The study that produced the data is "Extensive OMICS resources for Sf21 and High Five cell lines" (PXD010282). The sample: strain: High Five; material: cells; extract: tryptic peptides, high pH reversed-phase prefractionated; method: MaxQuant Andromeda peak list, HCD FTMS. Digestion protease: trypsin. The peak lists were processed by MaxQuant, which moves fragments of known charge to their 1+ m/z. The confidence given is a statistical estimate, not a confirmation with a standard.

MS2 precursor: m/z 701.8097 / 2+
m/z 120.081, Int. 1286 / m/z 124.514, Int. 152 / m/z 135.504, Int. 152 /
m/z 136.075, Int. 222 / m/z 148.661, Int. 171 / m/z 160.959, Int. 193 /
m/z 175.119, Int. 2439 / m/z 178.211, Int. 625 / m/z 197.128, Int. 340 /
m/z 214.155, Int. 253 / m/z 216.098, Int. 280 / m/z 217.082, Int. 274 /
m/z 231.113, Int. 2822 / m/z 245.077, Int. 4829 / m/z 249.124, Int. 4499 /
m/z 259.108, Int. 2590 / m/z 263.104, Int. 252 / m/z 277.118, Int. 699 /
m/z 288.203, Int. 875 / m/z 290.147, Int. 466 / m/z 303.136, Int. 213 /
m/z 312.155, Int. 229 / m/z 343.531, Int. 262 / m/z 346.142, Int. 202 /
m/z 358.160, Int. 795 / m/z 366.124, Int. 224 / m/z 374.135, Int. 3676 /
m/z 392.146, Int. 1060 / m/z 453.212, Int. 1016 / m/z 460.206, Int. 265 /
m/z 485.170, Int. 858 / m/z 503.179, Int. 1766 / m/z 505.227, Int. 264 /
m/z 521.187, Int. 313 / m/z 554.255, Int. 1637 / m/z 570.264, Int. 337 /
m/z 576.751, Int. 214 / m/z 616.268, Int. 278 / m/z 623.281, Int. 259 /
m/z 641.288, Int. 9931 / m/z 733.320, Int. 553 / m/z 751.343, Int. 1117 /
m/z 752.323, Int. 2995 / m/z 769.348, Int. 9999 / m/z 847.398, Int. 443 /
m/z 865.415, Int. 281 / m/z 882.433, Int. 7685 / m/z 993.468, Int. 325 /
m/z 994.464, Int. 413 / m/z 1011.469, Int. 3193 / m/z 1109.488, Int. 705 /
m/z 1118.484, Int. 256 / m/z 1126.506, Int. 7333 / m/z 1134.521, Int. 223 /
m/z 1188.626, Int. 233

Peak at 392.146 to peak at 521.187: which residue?
gap=129.041; residue=glutamate (E); residue mass=129.043

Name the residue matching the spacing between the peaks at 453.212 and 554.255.
The gap equals 101.043 and corresponds to threonine (T), which has a residue mass of 101.048.

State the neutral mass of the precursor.
In daltons, 1401.605, from (m/z − 1.00728) × 2.

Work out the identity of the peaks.
175.119 -> y1; 290.147 -> y2; 453.212 -> y3; 554.255 -> y4; 641.288 -> y5; 769.348 -> y6; 882.433 -> y7; 1011.469 -> y8; 1126.506 -> y9; 277.118 -> b2; 392.146 -> b3; 521.187 -> b4; 623.281 -> y5-H2O; 751.343 -> y6-H2O; 752.323 -> y6-NH3; 865.415 -> y7-NH3; 993.468 -> y8-H2O; 1109.488 -> y9-NH3; 259.108 -> b2-H2O; 374.135 -> b3-H2O; 503.179 -> b4-H2O; 616.268 -> b5-H2O; 249.124 -> a2; 216.098 -> int. QS; 217.082 -> int. DE-CO; 245.077 -> int. DE; 263.104 -> int. FD; 358.160 -> int. DEL; 505.227 -> int. FDEL; 120.081 -> immonium F; 136.075 -> immonium Y

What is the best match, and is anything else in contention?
{"EFDELQSTYDR": "99%"}

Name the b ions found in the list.
b2, b3 and b4.